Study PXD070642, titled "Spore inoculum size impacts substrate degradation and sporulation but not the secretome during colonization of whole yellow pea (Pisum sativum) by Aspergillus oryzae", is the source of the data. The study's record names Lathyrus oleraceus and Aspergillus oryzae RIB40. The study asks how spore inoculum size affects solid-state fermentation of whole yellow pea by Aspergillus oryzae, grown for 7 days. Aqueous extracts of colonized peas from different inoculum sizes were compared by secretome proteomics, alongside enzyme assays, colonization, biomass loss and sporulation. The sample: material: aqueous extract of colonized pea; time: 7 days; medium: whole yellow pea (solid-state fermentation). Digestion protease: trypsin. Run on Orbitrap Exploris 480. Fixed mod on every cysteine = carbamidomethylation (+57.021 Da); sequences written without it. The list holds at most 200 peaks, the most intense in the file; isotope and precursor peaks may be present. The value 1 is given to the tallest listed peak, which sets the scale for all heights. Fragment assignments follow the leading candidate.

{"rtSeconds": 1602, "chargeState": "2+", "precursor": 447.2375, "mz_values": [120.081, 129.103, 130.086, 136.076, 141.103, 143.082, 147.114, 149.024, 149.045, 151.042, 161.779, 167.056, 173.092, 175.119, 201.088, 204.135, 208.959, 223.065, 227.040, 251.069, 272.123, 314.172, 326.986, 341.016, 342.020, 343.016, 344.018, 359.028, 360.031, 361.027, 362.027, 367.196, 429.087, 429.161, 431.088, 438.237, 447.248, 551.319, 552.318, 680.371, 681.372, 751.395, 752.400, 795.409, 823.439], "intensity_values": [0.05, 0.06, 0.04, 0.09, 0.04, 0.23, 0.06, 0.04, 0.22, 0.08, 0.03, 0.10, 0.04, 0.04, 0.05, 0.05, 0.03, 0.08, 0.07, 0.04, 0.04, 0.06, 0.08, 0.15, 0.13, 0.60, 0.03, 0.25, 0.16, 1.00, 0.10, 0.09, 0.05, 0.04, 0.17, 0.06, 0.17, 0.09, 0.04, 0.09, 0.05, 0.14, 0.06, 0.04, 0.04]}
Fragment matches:
m/z 129.103: y1-H2O
m/z 130.086: y1-NH3
m/z 136.076: immonium Y
m/z 143.082: b2
m/z 147.114: y1
m/z 204.135: y2
m/z 272.123: int(AAE)
m/z 314.172: int(AEL)
m/z 367.196: y3
m/z 438.237: y4
m/z 551.319: y5
m/z 552.318: y5 isotope
m/z 680.371: y6
m/z 681.372: y6 isotope
m/z 751.395: y7
m/z 752.400: y7 isotope
Proposed sequence: AAAELAYGK - 99%
PTMs: none
Elemental formula: C40H64N10O13
Calculated monoisotopic mass: 892.4654 Da
Mass error: -5.6 ppm
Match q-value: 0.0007
Neutral mass: 892.460 Da